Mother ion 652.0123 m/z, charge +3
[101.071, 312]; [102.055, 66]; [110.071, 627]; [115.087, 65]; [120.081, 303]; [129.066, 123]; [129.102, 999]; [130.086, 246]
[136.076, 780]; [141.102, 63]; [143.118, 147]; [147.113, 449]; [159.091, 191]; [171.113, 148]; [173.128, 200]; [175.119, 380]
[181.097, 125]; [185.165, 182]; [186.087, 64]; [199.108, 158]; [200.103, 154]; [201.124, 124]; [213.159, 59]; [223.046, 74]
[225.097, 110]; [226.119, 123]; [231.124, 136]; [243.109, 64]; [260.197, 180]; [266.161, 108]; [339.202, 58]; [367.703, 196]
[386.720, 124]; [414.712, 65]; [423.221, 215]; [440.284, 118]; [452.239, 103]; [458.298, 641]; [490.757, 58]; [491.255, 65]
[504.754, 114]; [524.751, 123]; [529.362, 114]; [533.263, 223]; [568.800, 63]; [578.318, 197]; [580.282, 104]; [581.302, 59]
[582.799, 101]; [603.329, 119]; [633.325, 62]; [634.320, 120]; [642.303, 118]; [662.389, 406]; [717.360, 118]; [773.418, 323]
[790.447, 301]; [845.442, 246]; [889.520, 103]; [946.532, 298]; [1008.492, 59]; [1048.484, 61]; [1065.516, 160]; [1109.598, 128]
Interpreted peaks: y1 +K at 147.113, y2 +I at 260.197, y4 +PT at 458.298, y6 +GF at 662.389, y7 +Q at 790.447, y8 +V at 889.520, y9 +G at 946.532, y10 +Y at 1109.598, b2 +KH at 266.161, b5 +HSL at 603.329, b8 +GGQ at 845.442, b8++ at 423.221, b9 +Y at 1008.492, b9++ at 504.754, b10 +G at 1065.516, b10++ at 533.263, b11++ +V at 582.799, y1-H2O at 129.102, y1-NH3 at 130.086, y4-H2O at 440.284, y7-NH3 at 773.418, y7-H2O++ at 386.720, b8-NH3++ at 414.712, b10-NH3 at 1048.484, b10-NH3++ at 524.751, int. LG-CO at 143.118, int. LG at 171.113, int. SL-CO at 173.128, int. PT-H2O at 181.097, int. GQ at 186.087, int. PT at 199.108, int. SL at 201.124, int. HS at 225.097, int. GGQ at 243.109, immonium Q at 101.071, immonium H at 110.071, immonium F at 120.081, immonium Y at 136.076
Match: KHHSLGGQYGVQGFPTIK, probability 99%
Formula: C89H136N26O24; Calculated mass: 1953.0221 Da; Precursor mass error: -3.6 ppm; Matched intensity: 75%; Source protein: Protein disulfide-isomerase A6 (PDIA6, Q15084); Position in protein: 85-102; Species: Homo sapiens; Neutral mass: 1953.015 Da; Order not fixed by the main ion series: K1-H2, H3-L5, G6-Q8, G13-F14, P15-T16

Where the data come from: The sample derives from Homo sapiens. Sample details: material: liver tissue; method: LC-MS/MS, Q Exactive HF. The data were collected using HCD fragmentation.